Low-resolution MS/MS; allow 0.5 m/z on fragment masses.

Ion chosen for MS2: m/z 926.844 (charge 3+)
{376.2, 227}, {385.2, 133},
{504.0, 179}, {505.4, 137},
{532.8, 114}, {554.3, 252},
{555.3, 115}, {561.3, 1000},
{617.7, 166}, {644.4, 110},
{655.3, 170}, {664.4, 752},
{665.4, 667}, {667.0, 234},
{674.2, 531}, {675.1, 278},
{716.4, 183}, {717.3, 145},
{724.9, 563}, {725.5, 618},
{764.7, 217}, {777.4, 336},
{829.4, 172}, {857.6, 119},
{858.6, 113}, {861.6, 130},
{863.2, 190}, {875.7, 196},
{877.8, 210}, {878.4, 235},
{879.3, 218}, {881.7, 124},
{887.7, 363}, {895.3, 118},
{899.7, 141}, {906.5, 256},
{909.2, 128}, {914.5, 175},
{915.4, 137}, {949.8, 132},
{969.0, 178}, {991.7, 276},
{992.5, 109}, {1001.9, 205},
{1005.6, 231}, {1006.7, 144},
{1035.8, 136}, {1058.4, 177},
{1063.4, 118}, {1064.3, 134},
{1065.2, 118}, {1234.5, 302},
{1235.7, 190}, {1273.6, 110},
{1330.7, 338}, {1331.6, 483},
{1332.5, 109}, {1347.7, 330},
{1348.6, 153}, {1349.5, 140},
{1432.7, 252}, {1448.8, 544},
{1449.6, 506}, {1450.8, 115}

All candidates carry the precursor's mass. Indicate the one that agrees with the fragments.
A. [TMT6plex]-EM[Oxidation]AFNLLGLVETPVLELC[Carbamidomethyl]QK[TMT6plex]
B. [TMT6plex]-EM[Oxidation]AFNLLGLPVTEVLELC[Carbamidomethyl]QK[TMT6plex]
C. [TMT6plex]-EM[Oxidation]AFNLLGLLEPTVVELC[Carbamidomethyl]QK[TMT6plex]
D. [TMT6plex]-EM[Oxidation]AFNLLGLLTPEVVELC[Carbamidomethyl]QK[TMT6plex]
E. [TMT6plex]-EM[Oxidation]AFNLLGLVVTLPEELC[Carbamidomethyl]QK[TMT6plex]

Chosen: D ([TMT6plex]-EM[Oxidation]AFNLLGLLTPEVVELC[Carbamidomethyl]QK[TMT6plex]).

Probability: 0.99
Fragment ions:
b8^2 561.3
y3 664.4
b11^2 724.9
b11 1448.8
b10^2 674.2
b14^2 887.7
y9 1330.7
y4 777.4
b10 1347.7
b9 1234.5
y5 906.5
b14-18^2 878.4
y6 1005.6
y1 376.2
b9 M+1 1235.7
b17^2 1058.4
y14^2 914.5
b10 M+1 1348.6
y6 M+1 1006.7